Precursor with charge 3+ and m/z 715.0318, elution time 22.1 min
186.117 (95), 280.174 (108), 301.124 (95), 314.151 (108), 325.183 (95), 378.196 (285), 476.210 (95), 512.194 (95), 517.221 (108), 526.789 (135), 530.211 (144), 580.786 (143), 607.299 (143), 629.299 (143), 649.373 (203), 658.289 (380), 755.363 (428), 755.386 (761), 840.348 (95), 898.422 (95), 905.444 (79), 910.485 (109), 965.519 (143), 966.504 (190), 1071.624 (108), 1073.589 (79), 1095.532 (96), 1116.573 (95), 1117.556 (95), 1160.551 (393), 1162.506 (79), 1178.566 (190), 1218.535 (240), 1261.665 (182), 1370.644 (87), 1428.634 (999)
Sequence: QPVPQVPTDESPIPPNYHK
Assignment confidence: probable, 90%
PTMs: none | Elemental formula: C97H147N25O30 | Theoretical neutral mass: 2142.0746 Da | Precursor error: -0.5 ppm | Share of listed intensity explained: 34% | Bond coverage: 5 of 18 | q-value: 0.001 | Protein match: Peptidase M60 domain-containing protein (X801_01847, A0A1S8X6G5) | Order taken from the database: Q1-V3, P4-V6, P7-E10, P12-I13, P14-K19
Fragment ions:
y6 755.386
b11-H2O 1160.551
y6^2+ 378.196
b6 649.373
b11 1178.566
internal PTDES 530.211
y8 965.519
y9^2+ 526.789
b3 325.183

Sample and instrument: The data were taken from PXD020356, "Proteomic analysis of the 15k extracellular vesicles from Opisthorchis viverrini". The sample was obtained from Opisthorchis viverrini. The study characterises the proteome of the larger extracellular vesicles (microvesicles pelleting at 15,000 g) released by the liver fluke Opisthorchis viverrini. Vesicles were split into surface-exposed peptides, luminal cargo and membrane-associated proteins, and each fraction was analysed by LC-MS/MS. Experimental condition: material: extracellular vesicles pelleting at 15,000 g (microvesicles); extract: EV cargo (luminal) proteins. The proteins were cleaved with trypsin. The instrument in this experiment was TripleTOF 6600.